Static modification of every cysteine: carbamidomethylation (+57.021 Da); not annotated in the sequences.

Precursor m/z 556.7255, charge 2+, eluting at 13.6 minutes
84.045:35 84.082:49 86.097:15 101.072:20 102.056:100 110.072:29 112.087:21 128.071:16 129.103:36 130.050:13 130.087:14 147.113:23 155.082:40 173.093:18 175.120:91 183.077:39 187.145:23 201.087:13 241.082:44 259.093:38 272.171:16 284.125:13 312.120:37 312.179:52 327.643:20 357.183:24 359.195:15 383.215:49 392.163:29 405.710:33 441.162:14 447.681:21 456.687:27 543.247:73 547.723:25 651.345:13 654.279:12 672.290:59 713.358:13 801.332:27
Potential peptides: {"(pyro)-QAEEECAHR": "very high"}
PTMs: cyclisation to pyroglutamate on the N-terminus
Calculated mass: 1111.4353 Da
Mass error: +1.1 ppm
Cleavages seen: 7 of 8
Protein: Deoxynucleotidyltransferase terminal-interacting protein 1 (DNTTIP1, Q9H147)
Taxon: Homo sapiens
Observed mass: 1111.436 Da
Order not fixed by the main ion series: Q1-A2
Matched peaks:
- 175.120: y1
- 312.179: y2
- 383.215: y3
- 543.247: y4
- 672.290: y5
- 801.332: y6
- 183.077: b2
- 312.120: b3
- 441.162: b4
- 654.279: y5-H2O
- 327.643: y5-H2O++
- 392.163: y6-H2O++
- 456.687: y7-H2O++
- 84.045: a1
- 155.082: a2
- 284.125: a3
- 547.723: precursor-H2O++
- 173.093: int AE-CO
- 201.087: int AE
- 241.082: int EE-H2O
- 259.093: int EE
- 101.072: imm. Q
- 102.056: imm. E
- 110.072: imm. H
- 112.087: imm. R-NH3

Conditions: Organism of origin: Homo sapiens. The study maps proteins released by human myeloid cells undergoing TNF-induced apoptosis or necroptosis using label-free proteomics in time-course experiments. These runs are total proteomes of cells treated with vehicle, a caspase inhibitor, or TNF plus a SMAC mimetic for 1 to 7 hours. Experimental condition: time: 7 h; method: label-free. enzyme=trypsin. Method used for fragmentation: HCD.